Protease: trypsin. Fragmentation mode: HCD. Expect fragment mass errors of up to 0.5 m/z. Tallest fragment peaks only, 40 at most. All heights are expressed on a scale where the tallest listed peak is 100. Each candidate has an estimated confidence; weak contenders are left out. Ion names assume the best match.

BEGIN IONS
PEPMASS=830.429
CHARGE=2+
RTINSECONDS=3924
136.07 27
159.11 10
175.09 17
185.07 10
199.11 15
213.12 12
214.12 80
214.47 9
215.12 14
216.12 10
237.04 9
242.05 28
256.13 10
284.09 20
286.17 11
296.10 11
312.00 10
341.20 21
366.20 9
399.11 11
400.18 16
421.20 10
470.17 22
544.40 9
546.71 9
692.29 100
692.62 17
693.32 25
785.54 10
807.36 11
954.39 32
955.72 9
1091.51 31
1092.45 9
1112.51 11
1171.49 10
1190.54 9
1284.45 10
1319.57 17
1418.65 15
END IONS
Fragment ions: {"175.09": "y1", "214.12": "a2", "242.05": "b2", "341.20": "b3", "470.17": "b4", "546.71": "y9++", "692.29": "y6", "807.36": "y7", "954.39": "y8", "1091.51": "y9", "1092.45": "y9 isotope", "1190.54": "y10", "1319.57": "y11", "1418.65": "y12"}
Best match: (cam)-AIVEVHFDPTTAFR
Chance of being right: 70%